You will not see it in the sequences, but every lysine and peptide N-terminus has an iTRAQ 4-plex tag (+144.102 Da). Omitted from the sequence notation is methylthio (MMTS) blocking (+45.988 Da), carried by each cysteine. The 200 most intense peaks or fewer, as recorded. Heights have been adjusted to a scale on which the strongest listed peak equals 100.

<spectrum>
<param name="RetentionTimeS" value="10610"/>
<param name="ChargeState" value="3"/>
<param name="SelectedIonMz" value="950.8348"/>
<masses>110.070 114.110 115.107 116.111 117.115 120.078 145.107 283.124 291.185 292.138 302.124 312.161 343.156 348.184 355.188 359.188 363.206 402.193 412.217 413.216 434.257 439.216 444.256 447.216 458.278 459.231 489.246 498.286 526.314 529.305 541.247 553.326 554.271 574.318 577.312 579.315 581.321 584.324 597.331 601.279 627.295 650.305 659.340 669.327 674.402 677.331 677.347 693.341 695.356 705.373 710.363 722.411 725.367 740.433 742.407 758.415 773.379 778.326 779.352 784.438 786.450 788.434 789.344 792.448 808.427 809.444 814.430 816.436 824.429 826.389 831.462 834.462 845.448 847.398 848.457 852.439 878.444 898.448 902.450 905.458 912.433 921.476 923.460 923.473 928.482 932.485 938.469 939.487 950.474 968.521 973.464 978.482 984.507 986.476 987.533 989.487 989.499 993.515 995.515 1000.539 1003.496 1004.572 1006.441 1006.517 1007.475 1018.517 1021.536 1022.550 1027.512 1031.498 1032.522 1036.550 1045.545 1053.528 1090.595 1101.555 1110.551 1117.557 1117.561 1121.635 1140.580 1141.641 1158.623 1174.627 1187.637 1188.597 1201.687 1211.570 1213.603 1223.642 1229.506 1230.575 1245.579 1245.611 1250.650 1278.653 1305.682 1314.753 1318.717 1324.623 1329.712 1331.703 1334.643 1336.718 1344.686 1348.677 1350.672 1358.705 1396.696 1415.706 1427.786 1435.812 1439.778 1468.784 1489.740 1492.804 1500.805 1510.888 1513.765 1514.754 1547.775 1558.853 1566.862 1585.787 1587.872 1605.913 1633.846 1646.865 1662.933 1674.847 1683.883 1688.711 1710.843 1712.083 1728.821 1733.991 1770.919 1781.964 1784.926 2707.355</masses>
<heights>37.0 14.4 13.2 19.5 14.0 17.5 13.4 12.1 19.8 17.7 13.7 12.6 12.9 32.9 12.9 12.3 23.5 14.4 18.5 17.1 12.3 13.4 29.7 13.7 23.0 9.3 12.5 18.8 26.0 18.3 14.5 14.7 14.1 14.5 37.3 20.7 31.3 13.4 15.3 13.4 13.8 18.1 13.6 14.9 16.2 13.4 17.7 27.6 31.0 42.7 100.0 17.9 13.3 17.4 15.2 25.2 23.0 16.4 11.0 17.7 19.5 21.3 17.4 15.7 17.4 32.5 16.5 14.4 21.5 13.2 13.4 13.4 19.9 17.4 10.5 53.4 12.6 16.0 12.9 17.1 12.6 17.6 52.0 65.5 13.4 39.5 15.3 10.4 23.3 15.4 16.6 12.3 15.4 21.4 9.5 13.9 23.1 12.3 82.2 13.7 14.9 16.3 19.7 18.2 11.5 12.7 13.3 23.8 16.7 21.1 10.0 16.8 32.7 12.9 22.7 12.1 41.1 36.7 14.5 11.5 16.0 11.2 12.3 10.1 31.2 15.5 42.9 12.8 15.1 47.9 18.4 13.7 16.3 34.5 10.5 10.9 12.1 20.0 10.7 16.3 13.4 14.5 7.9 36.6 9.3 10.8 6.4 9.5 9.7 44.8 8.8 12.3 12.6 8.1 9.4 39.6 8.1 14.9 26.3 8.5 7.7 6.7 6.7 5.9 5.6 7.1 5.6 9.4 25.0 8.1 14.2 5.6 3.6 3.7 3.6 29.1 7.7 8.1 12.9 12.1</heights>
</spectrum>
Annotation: 710.363 [y6], 995.515 [y8], 852.439 [b6], 1223.642 [y10], 1415.706 [b12], 705.373 [b5], 1110.551 [y9], 1492.804 [y13], 577.312 [b4], 110.070 [imm H], 1117.557 [b8], 1336.718 [y11], 1245.611 [b10], 809.444 [y7], 693.341 [y6-NH3], 1662.933 [y15], 989.499 [b7], 116.111 [reporter], 292.138 [internal-PGH], 120.078 [imm F], 814.430 [b14++], 1188.597 [b9], 114.110 [reporter], 117.115 [reporter], 928.482 [b16++], 1329.712 [b23-H2O++], 1021.536 [b17++], 115.107 [reporter], 1435.812 [y12], 978.482 [y8-NH3], 1318.717 [y11-H2O], 1358.705 [b11], 1605.913 [y14], 1587.872 [y14-H2O]
Peptide: AFVDQFHQAGIGVLLDWVPGHFPR
Estimated probability: 0.99
Close rivals: none
Molecular formula: C133[13C]3H196N35[15N]O32 | Calculated mass: 2849.4887 Da | Error: -2.2 ppm | Matched intensity: 29% | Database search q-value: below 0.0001 | Source protein: 1,4-alpha-glucan branching enzyme GlgB (glgB, A0A2W1KER2) | Residues: 326-349 | Measured neutral mass: 2849.483 Da | Residues whose order the peaks leave open: A1-D4, P19-R24

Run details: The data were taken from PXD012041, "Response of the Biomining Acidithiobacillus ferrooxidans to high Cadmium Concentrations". Sample from Acidithiobacillus ferrooxidans ATCC 53993. Cells washed, sonicated; proteins precipitated, reduced (TCEP), alkylated (MMTS), trypsin-digested, iTRAQ 4-plex labelled (114 control, 115 adapted 100 mM CdSO4, 116 75 mM CdSO4 shock), pooled; nanoLC C18 250 min gradient, TripleTOF 5600 IDA. Experimental condition: strain: ATCC 53993; material: cells; itraq mix: control (114), adapted to 100 mM CdSO4 (115), 60 min shock in 75 mM CdSO4 (116). Protease for the digest: trypsin. MS instrument: TripleTOF 5600.